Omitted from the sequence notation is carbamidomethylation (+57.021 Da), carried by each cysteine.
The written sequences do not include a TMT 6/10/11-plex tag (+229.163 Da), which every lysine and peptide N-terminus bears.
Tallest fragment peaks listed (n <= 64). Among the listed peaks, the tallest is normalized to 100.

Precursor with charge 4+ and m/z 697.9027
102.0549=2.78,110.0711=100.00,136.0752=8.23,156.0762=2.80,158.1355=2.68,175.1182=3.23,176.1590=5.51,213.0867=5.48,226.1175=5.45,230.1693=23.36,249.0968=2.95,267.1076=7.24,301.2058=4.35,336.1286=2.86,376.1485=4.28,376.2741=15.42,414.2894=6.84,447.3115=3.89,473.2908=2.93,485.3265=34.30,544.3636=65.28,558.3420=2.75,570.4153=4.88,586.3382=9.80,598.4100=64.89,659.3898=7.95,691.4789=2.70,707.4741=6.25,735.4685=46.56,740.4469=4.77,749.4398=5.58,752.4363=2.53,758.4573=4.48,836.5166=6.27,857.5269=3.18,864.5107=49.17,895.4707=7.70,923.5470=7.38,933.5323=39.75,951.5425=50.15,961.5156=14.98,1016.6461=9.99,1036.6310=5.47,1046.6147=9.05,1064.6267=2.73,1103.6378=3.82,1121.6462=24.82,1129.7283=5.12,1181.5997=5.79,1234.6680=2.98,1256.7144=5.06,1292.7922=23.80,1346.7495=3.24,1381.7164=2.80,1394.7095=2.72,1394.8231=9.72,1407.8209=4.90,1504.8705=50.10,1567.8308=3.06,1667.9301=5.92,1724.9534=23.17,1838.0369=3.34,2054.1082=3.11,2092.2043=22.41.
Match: AIAIHESIGYPDYIKDPAK, probability 99%
PTMs: only the fixed ones; Formula: C121[13C]12H209N26[15N]3O35; Share of listed intensity explained: 87%; Species: Nematostella vectensis; Precursor neutral mass: 2787.582 Da
Assigned peaks:
y1+ 376.2741
y2+ 447.3115
y3+ 544.3636
y4+ 659.3898
y5+ 1016.6461
y6+ 1129.7283
y7+ 1292.7922
y8+ 1407.8209
y9+ 1504.8705
y10+ 1667.9301
y11+ 1724.9534
y12+ 1838.0369
y14+ 2054.1082
b1+ 301.2058
b2+ 414.2894
b3+ 485.3265
b4+ 598.4100
b5+ 735.4685
b6+ 864.5107
b7+ 951.5425
b8+ 1064.6267
b9+ 1121.6462
b7-H2O+ 933.5323
b8-H2O+ 1046.6147
b9-H2O+ 1103.6378
a4+ 570.4153
a5+ 707.4741
a6+ 836.5166
a7+ 923.5470
a8+ 1036.6310
PD internal 213.0867
HE-H2O internal 249.0968
HE internal 267.1076
YPD internal 376.1485
KD internal 473.2908
DYIK internal 749.4398
PDYIKD internal 961.5156
imm E 102.0549
imm H 110.0711
imm Y 136.0752
tag ion 230.1693

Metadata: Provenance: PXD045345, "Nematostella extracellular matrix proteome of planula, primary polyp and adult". Species sampled: Nematostella vectensis. The sample: material: decellularized mesoglea (extracellular matrix). Enzyme: trypsin. Acquisition instrument: Q Exactive.